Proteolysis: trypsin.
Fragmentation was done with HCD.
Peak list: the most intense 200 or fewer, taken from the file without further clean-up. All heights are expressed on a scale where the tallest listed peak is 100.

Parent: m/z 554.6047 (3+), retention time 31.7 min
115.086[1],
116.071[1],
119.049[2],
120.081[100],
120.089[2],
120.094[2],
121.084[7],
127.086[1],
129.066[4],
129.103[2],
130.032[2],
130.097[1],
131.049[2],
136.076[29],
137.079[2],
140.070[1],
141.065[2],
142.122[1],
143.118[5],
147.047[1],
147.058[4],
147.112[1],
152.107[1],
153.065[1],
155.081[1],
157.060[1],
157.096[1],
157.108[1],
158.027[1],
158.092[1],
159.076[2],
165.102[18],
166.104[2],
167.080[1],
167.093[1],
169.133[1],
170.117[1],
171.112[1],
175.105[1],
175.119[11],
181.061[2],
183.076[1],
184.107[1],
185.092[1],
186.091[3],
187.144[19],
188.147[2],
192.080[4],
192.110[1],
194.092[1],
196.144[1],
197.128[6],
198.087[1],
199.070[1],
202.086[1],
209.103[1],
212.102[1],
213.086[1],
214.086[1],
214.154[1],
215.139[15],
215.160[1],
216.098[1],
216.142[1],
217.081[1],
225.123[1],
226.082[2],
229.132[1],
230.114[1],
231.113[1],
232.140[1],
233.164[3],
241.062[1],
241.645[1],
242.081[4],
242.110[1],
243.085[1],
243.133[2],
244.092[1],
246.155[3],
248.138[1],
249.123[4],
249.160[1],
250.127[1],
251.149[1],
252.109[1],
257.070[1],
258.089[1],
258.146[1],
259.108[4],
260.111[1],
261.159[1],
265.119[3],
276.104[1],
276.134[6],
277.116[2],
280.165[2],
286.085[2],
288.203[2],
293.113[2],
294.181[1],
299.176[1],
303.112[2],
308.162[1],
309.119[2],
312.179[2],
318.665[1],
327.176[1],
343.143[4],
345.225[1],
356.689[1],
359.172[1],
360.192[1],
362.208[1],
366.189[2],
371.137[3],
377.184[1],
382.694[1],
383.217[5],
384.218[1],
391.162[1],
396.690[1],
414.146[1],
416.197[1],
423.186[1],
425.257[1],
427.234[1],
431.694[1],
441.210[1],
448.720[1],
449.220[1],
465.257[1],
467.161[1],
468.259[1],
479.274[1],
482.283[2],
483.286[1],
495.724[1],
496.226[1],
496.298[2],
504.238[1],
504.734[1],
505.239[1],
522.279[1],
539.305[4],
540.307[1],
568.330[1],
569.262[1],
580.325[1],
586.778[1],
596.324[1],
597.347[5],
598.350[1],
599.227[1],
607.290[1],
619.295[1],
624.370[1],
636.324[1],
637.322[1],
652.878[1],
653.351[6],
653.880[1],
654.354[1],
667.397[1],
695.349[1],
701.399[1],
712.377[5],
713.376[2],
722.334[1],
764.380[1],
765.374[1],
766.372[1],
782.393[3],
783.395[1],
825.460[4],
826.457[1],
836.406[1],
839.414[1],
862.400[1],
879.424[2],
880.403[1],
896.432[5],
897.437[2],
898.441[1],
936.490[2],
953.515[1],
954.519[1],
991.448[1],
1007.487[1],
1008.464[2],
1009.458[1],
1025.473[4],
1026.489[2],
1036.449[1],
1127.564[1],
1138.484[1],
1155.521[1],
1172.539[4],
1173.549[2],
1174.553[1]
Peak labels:
  175.119 y1 +R
  288.203 y2 +I
  482.283 y3 +H[Carbamidomethyl]
  241.645 y3^2
  539.305 y4 +G
  653.351 y5 +N
  327.176 y5^2
  782.393 y6 +E
  896.432 y7 +N
  448.720 y7^2
  1025.473 y8 +E
  1172.539 y9 +F
  586.778 y9^2
  276.134 b2 +FQ
  377.184 b3 +T
  157.108 y1-18
  158.092 y1-17
  465.257 y3-17
  522.279 y4-17
  636.324 y5-17
  318.665 y5-17^2
  764.380 y6-18
  765.374 y6-17
  382.694 y6-18^2
  504.238 y8-18^2
  504.734 y8-17^2
  1155.521 y9-17
  259.108 b2-17
  359.172 b3-18
  862.400 b7-18
  991.448 b8-18
  248.138 a2
  187.144 internal-TL-28
  197.128 internal-TL-18
  212.102 internal-QT-18
  215.139 internal-TL
  216.098 internal-EN-28
  226.082 internal-EN-18
  230.114 internal-QT
  233.164 internal-LF-28
  244.092 internal-EN
  249.123 internal-FE-28
  252.109 internal-GH[Carbamidomethyl]
  261.159 internal-LF
  277.116 internal-FE
  362.208 internal-TLF
  391.162 internal-FEN
  120.081 immonium F
  121.084 immonium F M+1
  188.147 internal-TL-28 M+1
  216.142 internal-TL M+1
  250.127 internal-FE-28 M+1
  260.111 b2-17 M+1
  483.286 y3 M+1
  505.239 y8-17^2 M+1
  540.307 y4 M+1
  637.322 y5-17 M+1
  654.354 y5 M+1
  766.372 y6-17 M+1
  783.395 y6 M+1
  897.437 y7 M+1
  898.441 y7 M+2
  1173.549 y9 M+1
  1174.553 y9 M+2
Best hit: FQTLFENENGH[Carbamidomethyl]IR - likely